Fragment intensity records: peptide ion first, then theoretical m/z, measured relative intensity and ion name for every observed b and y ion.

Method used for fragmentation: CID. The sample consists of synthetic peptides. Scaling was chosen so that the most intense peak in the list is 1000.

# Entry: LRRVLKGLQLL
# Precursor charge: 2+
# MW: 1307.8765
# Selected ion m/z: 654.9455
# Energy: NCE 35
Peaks
[245.186:20] (y(2))
[270.192:10] (b(2))
[373.245:20] (y(3))
[383.774:70] (b(6)^2)
[412.285:60] (b(7)^2)
[426.294:40] (b(3))
[468.827:70] (b(8)^2)
[486.329:30] (y(4))
[520.353:30] (y(9)^2)
[525.362:100] (b(4))
[532.856:300] (b(9)^2)
[589.398:640] (b(10)^2)
[598.404:1000] (y(10)^2)
[638.446:130] (b(5))
[671.445:40] (y(6))
[766.541:60] (b(6))
[784.529:30] (y(7))
[823.562:230] (b(7))
[883.598:40] (y(8))
[936.647:10] (b(8))
[1039.699:70] (y(9))
[1064.705:20] (b(9))

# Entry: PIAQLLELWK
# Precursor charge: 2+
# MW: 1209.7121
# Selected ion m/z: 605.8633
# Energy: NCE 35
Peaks
[211.144:250] (b(2))
[282.181:110] (b(3))
[333.192:130] (y(2))
[344.705:30] (y(5)^2)
[401.247:170] (y(6)^2)
[410.240:150] (b(4))
[446.276:170] (y(3))
[465.276:30] (y(7)^2)
[500.795:40] (y(8)^2)
[523.324:200] (b(5))
[557.337:80] (y(9)^2)
[575.319:450] (y(4))
[636.408:140] (b(6))
[688.403:340] (y(5))
[765.451:130] (b(7))
[801.487:370] (y(6))
[878.535:100] (b(8))
[929.545:170] (y(7))
[1000.583:1000] (y(8))
[1064.614:160] (b(9))
[1113.667:60] (y(9))

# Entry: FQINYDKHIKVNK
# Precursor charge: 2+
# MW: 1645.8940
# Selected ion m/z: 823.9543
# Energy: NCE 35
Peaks
[261.156:160] (y(2))
[276.134:290] (b(2))
[360.224:260] (y(3))
[369.735:10] (y(6)^2)
[389.218:120] (b(3))
[455.227:20] (b(7)^2)
[488.319:350] (y(4))
[503.261:80] (b(4))
[523.756:20] (b(8)^2)
[572.827:20] (y(9)^2)
[580.298:90] (b(9)^2)
[601.403:240] (y(5))
[629.849:170] (y(10)^2)
[644.346:120] (b(10)^2)
[666.325:170] (b(5))
[686.391:610] (y(11)^2)
[693.880:380] (b(11)^2)
[738.462:550] (y(6))
[750.902:1000] (b(12)^2)
[781.352:480] (b(6))
[866.557:660] (y(7))
[909.446:160] (b(7))
[981.584:280] (y(8))
[1046.505:30] (b(8))
[1144.647:200] (y(9))
[1159.589:640] (b(9))
[1258.690:280] (y(10))
[1287.684:350] (b(10))
[1371.774:200] (y(11))
[1386.753:310] (b(11))
[1500.796:10] (b(12))

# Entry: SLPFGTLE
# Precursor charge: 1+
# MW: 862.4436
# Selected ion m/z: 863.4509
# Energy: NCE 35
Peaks
[502.266:20] (b(5))
[603.314:30] (b(6))
[663.335:1000] (y(6))
[716.398:140] (b(7))

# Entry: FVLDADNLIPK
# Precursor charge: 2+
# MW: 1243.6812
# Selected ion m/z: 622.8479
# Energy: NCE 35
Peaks
[244.166:710] (y(2))
[247.144:360] (b(2))
[357.250:180] (y(3))
[360.228:90] (b(3))
[470.334:50] (y(4))
[475.255:130] (b(4))
[499.779:390] (y(9)^2)
[546.292:80] (b(5))
[549.314:90] (y(10)^2)
[584.377:80] (y(5))
[661.319:50] (b(6))
[699.404:170] (y(6))
[770.441:250] (y(7))
[775.362:20] (b(7))
[885.468:440] (y(8))
[888.446:180] (b(8))
[998.552:1000] (y(9))
[1001.530:920] (b(9))
[1097.620:10] (y(10))
[1098.583:30] (b(10))

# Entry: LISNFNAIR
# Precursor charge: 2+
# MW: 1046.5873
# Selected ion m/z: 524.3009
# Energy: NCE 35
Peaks
[175.119:50] (y(1))
[227.175:180] (b(2))
[288.203:40] (y(2))
[314.207:30] (b(3))
[359.240:40] (y(3))
[411.217:70] (y(7)^2)
[428.250:20] (b(4))
[467.759:30] (y(8)^2)
[473.283:130] (y(4))
[575.319:30] (b(5))
[620.352:80] (y(5))
[689.362:10] (b(6))
[734.394:70] (y(6))
[760.399:20] (b(7))
[821.426:1000] (y(7))
[873.483:40] (b(8))
[934.510:10] (y(8))